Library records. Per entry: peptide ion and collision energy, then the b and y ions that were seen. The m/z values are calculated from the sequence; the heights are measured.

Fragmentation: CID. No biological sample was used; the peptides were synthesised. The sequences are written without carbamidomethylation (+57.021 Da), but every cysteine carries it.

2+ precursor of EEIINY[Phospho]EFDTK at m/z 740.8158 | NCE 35
248.160; 5 y2
259.092; 5 b2
363.187; 6 y3
372.177; 9 b3
485.261; 5 b4
498.689; 1 y7²⁺
510.256; 8 y4
555.231; 40 y8²⁺
599.304; 2 b5
611.773; 18 y9²⁺
639.298; 17 y5
676.294; 4 y10²⁺
842.333; 3 b6
882.328; 31 y6
971.376; 2 b7
996.371; 100 y7
1109.455; 39 y8
1118.444; 3 b8
1222.539; 8 y9
1233.471; 4 b9
1334.519; 2 b10

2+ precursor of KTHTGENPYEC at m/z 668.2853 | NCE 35
230.150; 3 b2
308.091; 8 y2
327.664; 1 b6²⁺
367.209; 6 b3
384.685; 1 b7²⁺
433.212; 4 b8²⁺
468.257; 4 b4
471.154; 4 y3
514.743; 10 b9²⁺
525.278; 2 b5
553.714; 9 y9²⁺
568.207; 53 y4
579.265; 100 b10²⁺
604.238; 6 y10²⁺
654.321; 19 b6
682.250; 11 y5
768.363; 49 b7
811.293; 2 y6
865.416; 5 b8
868.314; 7 y7
969.362; 13 y8
1028.480; 42 b9
1106.421; 8 y9
1157.522; 50 b10
1207.468; 3 y10

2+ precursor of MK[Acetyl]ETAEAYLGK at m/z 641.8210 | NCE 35
204.134; 4 y2
302.153; 32 b2
317.218; 9 y3
431.196; 22 b3
480.282; 9 y4
483.715; 1 b8²⁺
532.244; 6 b4
551.319; 10 y5
568.768; 1 b10²⁺
576.301; 19 y10²⁺
603.281; 5 b5
680.361; 12 y6
732.323; 4 b6
751.398; 14 y7
803.360; 3 b7
852.446; 42 y8
966.424; 6 b8
981.489; 100 y9
1079.508; 7 b9
1136.529; 10 b10
1151.594; 4 y10

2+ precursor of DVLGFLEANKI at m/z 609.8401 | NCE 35
215.103; 11 b2
260.197; 8 y2
328.187; 8 b3
374.240; 8 y3
385.208; 26 b4
445.277; 14 y4
446.250; 5 y8²⁺
502.792; 41 y9²⁺
532.277; 35 b5
544.293; 100 b10²⁺
552.327; 6 y10²⁺
574.320; 23 y5
645.361; 21 b6
687.404; 19 y6
774.403; 23 b7
834.472; 8 y7
845.440; 12 b8
891.493; 23 y8
959.483; 18 b9
1004.578; 13 y9
1087.578; 32 b10